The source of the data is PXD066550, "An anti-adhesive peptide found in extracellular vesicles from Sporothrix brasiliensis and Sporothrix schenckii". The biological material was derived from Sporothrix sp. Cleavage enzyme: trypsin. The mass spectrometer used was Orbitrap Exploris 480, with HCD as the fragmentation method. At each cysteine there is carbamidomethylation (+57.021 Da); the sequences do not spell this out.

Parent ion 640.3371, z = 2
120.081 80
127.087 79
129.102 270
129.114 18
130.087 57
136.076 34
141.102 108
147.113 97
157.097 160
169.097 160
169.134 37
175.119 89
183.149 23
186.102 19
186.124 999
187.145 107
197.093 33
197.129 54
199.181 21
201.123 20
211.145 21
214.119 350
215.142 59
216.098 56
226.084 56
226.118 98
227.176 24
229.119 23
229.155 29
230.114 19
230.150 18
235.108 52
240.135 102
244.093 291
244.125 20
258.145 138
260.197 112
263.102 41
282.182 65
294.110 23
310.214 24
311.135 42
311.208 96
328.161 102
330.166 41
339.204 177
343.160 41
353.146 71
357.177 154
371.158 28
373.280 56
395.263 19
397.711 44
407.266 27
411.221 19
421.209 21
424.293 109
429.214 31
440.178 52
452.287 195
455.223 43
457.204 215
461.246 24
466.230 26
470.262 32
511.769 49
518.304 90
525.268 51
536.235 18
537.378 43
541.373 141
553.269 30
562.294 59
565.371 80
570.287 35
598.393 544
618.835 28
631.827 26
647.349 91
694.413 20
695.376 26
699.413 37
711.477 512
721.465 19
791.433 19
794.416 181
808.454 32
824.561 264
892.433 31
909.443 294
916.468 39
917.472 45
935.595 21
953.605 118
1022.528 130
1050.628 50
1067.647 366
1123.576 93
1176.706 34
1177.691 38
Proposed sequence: [Carbamyl]-LTLDFETNKR
ID confidence: 80%
Interpreted peaks: imm(F) 120.081; a_1 129.102; imm(R) 129.114; b_1 157.097; y_1 175.119; a_2 230.150; b_2-H2O 240.135; b_2 258.145; internal TLD 330.166; y_6²⁺ 397.711; y_7²⁺ 455.223; y_8²⁺ 511.769; y_4 518.304; y_9²⁺ 562.294; prec-NH3²⁺ 631.827; y_5 647.349; y_6 794.416; y_7 909.443; y_8 1022.528; y_9 1123.576